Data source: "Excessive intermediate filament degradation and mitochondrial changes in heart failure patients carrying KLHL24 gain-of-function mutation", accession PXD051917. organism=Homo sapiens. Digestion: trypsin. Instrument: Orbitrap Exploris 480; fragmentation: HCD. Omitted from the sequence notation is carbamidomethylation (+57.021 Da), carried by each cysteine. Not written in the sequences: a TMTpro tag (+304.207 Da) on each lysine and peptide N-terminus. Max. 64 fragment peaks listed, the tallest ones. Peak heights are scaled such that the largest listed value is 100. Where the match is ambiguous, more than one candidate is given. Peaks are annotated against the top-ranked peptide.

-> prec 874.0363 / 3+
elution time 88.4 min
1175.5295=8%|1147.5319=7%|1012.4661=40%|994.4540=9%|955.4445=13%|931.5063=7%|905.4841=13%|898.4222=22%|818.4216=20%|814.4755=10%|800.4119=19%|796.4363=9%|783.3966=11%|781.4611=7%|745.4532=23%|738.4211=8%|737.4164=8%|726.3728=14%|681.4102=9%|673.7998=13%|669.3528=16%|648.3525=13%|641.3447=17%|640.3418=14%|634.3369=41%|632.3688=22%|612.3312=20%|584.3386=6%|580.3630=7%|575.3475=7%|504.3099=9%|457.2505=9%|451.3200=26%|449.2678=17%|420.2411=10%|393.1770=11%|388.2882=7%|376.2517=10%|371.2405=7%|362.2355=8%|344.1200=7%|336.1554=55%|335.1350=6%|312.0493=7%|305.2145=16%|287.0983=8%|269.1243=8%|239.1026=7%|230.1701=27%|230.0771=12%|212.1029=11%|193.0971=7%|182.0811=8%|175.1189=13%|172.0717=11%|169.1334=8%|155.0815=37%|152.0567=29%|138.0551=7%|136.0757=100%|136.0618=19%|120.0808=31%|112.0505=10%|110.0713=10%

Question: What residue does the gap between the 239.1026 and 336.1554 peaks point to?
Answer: The spacing of 97.0528 matches proline (P), whose residue mass is 97.0528.

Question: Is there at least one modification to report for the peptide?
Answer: Nope.

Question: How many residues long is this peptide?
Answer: Length: 26 residues.

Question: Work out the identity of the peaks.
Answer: 182.0811 (y1 +Y), 239.1026 (y2 +G), 336.1554 (y3 +P), 393.1770 (y4 +G), 362.2355 (b1 +G), 449.2678 (b2 +S), 612.3312 (b3 +Y), 669.3528 (b4 +G), 726.3728 (b5 +G), 783.3966 (b6 +G), 898.4222 (b7 +D), 955.4445 (b8 +G), 1012.4661 (b9 +G), 1175.5295 (b10 +Y), 994.4540 (b9-H2O), 584.3386 (a3), 1147.5319 (a10), 172.0717 (int GGG), 212.1029 (int GGP), 230.0771 (int GGD), 269.1243 (int GGGP), 287.0983 (int GGGD), 335.1350 (int GYN), 344.1200 (int DGGN), 120.0808 (immonium F), 136.0757 (immonium Y), 305.2145 (cleaved tag)

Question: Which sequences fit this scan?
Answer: GSYGGGDGGYNGFGGDGGNYGGGPGY, 0.99

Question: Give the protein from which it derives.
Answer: Heterogeneous nuclear ribonucleoprotein A3 (HNRNPA3, P51991), residues 258 to 283.

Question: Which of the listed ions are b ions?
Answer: b1, b2, b3, b4, b5, b6, b7, b8, b9 and b10.